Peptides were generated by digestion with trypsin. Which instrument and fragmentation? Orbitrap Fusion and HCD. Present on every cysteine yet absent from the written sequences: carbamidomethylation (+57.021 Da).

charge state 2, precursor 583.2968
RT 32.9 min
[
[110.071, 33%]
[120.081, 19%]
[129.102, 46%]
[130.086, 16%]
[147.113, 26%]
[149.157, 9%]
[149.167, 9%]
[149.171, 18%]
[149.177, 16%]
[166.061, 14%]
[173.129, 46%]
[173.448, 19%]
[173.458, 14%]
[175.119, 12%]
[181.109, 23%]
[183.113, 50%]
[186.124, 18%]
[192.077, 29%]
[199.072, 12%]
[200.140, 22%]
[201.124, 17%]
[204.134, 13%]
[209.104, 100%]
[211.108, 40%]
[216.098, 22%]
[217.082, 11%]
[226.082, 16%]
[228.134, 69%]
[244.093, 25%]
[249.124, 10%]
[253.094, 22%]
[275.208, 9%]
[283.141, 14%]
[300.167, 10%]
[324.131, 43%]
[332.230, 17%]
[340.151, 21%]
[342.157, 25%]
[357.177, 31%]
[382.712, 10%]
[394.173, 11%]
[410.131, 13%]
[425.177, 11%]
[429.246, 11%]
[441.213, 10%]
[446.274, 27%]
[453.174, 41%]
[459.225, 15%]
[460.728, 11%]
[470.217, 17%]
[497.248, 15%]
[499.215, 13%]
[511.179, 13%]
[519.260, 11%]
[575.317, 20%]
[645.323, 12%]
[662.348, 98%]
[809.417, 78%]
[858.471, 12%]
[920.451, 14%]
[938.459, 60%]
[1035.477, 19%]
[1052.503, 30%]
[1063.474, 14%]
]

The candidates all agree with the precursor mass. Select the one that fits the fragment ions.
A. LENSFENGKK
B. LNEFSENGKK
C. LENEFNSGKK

Choice B (LNEFSENGKK).

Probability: 99%
Fragment assignments: 120.081 = imm F; 129.102 = y1-18; 130.086 = y1-17; 147.113 = y1; 186.124 = int. GK; 199.072 = int. SE-18; 200.140 = a2; 211.108 = b2-17; 216.098 = int. NE-28; 217.082 = int. SE; 226.082 = int. NE-18; 228.134 = b2; 244.093 = int. NE; 275.208 = y2; 300.167 = int. NGK; 332.230 = y3; 340.151 = b3-17; 357.177 = b3; 429.246 = y4-17; 446.274 = y4; 460.728 = y8-18^2; 575.317 = y5; 645.323 = y6-17; 662.348 = y6; 809.417 = y7; 920.451 = y8-18; 938.459 = y8; 1035.477 = y9-17; 1052.503 = y9